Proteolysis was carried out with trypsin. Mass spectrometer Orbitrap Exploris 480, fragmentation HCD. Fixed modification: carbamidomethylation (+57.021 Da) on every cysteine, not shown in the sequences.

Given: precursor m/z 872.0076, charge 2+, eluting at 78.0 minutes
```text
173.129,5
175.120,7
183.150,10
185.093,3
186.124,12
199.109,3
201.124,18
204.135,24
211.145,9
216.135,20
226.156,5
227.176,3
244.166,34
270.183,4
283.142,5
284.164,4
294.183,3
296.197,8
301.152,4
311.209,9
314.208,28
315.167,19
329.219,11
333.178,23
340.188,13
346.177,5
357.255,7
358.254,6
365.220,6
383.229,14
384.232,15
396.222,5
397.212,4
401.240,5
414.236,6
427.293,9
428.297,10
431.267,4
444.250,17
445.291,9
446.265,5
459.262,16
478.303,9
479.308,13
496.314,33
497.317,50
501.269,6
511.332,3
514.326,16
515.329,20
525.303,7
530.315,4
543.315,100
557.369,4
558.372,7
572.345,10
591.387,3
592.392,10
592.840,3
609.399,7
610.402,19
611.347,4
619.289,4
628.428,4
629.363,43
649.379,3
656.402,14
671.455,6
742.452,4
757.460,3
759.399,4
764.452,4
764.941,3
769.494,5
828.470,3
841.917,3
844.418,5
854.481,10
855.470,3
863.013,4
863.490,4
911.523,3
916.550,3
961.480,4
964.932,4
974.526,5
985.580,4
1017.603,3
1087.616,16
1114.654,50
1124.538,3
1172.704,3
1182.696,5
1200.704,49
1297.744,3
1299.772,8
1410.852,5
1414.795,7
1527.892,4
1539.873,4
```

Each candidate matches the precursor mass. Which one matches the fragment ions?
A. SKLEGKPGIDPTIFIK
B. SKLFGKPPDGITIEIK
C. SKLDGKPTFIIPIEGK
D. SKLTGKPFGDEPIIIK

Answer: C (SKLDGKPTFIIPIEGK). Compare the matched b and y ions: 5 for A, 5 for B, 26 for C and 5 for D.

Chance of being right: 99%
Peak labels: 183.150 is int IP-CO; 186.124 is y2-H2O+; 199.109 is b2-NH3+; 204.135 is y2+; 211.145 is int IP; 216.135 is b2+; 226.156 is int KP; 227.176 is int II; 301.152 is int DGK; 311.209 is b3-H2O+; 315.167 is y3-H2O+; 329.219 is b3+; 333.178 is y3+; 340.188 is int PIE; 346.177 is int PTF; 397.212 is int PIEG; 414.236 is b8++; 444.250 is b4+; 446.265 is y4+; 459.262 is int PTFI; 501.269 is b5+; 525.303 is y5-H2O+; 543.315 is y5+; 572.345 is int PTFII; 611.347 is b6-H2O+; 629.363 is b6+; 649.379 is b12++; 656.402 is y6+; 764.452 is y14++; 769.494 is y7+; 863.013 is parent-H2O++; 863.490 is parent-NH3++; 916.550 is y8+; 974.526 is b9+; 1017.603 is y9+; 1087.616 is b10+; 1114.654 is y10+; 1172.704 is a11+; 1182.696 is b11-H2O+; 1200.704 is b11+; 1297.744 is b12+; 1299.772 is y12+; 1410.852 is b13+; 1414.795 is y13+; 1527.892 is y14+; 1539.873 is b14+